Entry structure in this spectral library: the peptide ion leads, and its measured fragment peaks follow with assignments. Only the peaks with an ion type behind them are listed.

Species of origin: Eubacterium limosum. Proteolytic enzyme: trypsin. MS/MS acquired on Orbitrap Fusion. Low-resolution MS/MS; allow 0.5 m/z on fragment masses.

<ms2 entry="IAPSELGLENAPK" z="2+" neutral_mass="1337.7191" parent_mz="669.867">
<mzs>558.3 578.0 593.3 611.4 613.5 728.5 729.4 841.5 842.5 910.5 1095.6 1096.6 1154.6 1155.6</mzs>
<intensities>1.7 100.0 1.7 3.5 2.7 5.1 2.0 2.9 1.2 1.2 5.4 2.1 3.5 1.7</intensities>
<ion>"y5" "y11^2" "b6-H2O" "b6" "y12^2" "y7" "y7 iso1" "y8" "y8 iso1" "b9" "b11" "b11 iso1" "y11" "y11 iso1"</ion>
</ms2>
Est. probability: 99%

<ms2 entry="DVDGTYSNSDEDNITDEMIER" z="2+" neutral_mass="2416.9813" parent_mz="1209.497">
<mzs>417.3 548.4 677.3 792.6 893.5 894.6 1045.1 1102.7 1120.6 1235.8 1364.8 1412.7 1479.6 1480.6 1507.6 1525.6 1566.8 1680.8 1741.6 1767.7 1768.7 1930.9</mzs>
<intensities>19.8 19.5 20.1 24.0 100.0 23.5 23.5 44.9 31.2 22.5 23.9 17.2 18.3 17.0 17.0 44.7 28.6 39.8 21.4 48.1 26.0 22.7</intensities>
<ion>"y3" "y4" "y5" "y6" "y7" "y7 iso1" "y18^2" "y19^2" "y9" "y10" "y11" "b13" "y12" "y12 iso1" "b14-H2O" "b14" "y13" "y14" "b16" "y15" "y15 iso1" "y16"</ion>
</ms2>
Est. probability: 99%

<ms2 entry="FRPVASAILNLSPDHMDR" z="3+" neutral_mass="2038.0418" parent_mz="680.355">
<mzs>429.5 478.4 535.4 592.1 599.3 635.8 674.6 770.4 771.4 842.6 843.5 857.5 858.5 933.1 955.6 970.5 1069.7 1084.6 1085.7</mzs>
<intensities>29.8 43.9 55.9 52.6 28.4 25.8 60.5 100.0 27.0 55.3 21.5 76.6 32.3 46.2 25.4 30.0 31.3 31.8 26.0</intensities>
<ion>"y7^2" "b9^2" "b10^2" "b11^2" "y10^2" "b12^2" "prec-H2O^3" "y6" "y6 iso1" "b8" "b8 iso1" "y7" "y7 iso1" "b17^2" "b9" "y8" "b10" "y9" "y9 iso1"</ion>
</ms2>
Est. probability: 99%